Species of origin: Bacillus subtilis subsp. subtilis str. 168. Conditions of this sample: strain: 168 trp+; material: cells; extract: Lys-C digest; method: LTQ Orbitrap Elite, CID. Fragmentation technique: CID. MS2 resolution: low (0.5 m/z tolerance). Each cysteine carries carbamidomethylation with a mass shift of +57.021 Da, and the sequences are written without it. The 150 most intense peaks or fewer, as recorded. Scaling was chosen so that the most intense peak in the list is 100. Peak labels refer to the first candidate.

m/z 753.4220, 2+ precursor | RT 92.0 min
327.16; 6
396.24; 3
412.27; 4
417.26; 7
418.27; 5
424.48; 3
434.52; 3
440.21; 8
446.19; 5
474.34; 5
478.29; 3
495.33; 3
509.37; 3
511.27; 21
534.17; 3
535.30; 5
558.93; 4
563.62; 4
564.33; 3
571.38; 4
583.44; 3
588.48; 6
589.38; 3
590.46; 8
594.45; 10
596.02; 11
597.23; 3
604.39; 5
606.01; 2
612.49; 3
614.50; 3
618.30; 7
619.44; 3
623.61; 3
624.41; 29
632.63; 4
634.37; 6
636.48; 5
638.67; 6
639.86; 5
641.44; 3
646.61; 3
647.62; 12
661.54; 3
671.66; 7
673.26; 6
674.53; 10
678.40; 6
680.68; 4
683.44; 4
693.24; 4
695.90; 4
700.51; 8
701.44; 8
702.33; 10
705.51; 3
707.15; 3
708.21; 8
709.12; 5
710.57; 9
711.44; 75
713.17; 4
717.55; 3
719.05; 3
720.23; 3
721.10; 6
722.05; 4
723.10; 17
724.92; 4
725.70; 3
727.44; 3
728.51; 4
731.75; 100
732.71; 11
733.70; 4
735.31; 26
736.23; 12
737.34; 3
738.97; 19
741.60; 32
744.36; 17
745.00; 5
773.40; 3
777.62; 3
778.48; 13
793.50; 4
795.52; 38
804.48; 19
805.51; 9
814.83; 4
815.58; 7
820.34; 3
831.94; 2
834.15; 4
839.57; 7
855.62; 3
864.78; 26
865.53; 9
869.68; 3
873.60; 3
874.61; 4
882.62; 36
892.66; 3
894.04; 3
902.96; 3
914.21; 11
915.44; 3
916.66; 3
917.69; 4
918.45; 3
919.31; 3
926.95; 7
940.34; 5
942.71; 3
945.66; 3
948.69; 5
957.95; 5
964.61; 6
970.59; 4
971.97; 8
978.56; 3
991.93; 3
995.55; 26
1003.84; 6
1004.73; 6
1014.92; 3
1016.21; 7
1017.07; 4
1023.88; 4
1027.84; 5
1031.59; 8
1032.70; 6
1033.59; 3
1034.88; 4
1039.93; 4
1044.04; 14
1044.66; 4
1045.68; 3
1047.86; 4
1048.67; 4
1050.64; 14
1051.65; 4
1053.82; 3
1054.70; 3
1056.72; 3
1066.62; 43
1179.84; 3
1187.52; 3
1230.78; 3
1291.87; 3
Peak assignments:
711.44: y6
882.62: y7 +K(+43.01)
995.55: y8 +I
1066.62: y9 +A
1179.84: y10 +L
590.46: y10++
647.62: y11++ +N
327.16: b3 +DPN
440.21: b4 +L
511.27: b5 +A
624.41: b6 +I
795.52: b7 +K(+43.01)
1230.78: b11
978.56: y8-NH3
1048.67: y9-H2O
778.48: b7-NH3
412.27: a4
744.36: parent-H2O++
Assignment: DPNLAIK(+43.01)PPQLEK, probable
Mods: carbamylation on K7
Theoretical neutral mass: 1504.8249 Da
Precursor mass error: +3.0 ppm
Share of listed intensity explained: 29%
Bonds covered: 7 of 12
Organism: Bacillus subtilis
Neutral mass: 1504.829 Da
Residues the ladder does not order: D1-P2, P8-L11, E12-K13